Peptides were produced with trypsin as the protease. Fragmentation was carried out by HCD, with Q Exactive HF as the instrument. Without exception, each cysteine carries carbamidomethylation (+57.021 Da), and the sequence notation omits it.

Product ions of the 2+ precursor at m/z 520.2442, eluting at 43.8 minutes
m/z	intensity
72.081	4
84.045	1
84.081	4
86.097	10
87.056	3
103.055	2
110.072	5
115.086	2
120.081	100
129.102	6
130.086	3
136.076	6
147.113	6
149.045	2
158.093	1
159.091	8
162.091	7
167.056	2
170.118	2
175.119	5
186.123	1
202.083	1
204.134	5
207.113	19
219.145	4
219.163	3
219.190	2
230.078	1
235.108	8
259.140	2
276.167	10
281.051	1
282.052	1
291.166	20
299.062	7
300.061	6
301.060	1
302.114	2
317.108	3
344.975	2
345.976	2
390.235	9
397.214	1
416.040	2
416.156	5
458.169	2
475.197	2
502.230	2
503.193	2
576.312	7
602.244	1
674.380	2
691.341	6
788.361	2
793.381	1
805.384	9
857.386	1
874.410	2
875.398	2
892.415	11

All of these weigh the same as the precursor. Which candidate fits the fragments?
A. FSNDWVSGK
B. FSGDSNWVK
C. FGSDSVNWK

A. Ion matches (b and y): 9 for A, 4 for B and 2 for C.

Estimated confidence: 0.99
Assignments:
147.113 y1
204.134 y2
291.166 y3
390.235 y4
576.312 y5
691.341 y6
805.384 y7
892.415 y8
235.108 b2
129.102 y1-H2O
130.086 y1-NH3
186.123 y2-H2O
788.361 y7-NH3
874.410 y8-H2O
207.113 a2
202.083 internal SN
230.078 internal ND
302.114 internal DW
317.108 internal SND
416.156 internal NDW
72.081 immonium V
84.081 immonium K-NH3
87.056 immonium N
120.081 immonium F
159.091 immonium W